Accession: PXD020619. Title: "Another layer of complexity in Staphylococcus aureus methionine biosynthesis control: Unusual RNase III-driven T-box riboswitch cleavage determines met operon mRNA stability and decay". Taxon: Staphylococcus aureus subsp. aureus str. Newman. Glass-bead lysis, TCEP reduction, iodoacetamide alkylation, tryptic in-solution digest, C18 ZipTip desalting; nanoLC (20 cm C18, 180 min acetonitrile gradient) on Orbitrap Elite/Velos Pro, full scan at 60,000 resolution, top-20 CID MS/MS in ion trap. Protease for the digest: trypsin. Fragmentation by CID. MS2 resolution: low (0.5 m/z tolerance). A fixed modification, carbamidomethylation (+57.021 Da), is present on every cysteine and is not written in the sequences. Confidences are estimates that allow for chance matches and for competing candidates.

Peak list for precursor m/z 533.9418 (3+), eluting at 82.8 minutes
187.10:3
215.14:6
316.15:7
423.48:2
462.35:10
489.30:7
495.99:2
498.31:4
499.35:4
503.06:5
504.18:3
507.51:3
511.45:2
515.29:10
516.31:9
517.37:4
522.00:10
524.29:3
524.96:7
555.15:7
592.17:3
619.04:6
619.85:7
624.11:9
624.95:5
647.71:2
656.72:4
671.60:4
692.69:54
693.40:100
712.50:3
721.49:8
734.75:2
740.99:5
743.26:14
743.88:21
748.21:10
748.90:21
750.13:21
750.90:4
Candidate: LTFENYGLDPEK(+8.01)R(+10.01)
Confidence: 0.55
Other candidates: other (0.45)
Peak assignments:
mz,ion
187.10,a2
215.14,b2
498.31,y8++
619.85,y10++
693.40,y11++
743.88,y12++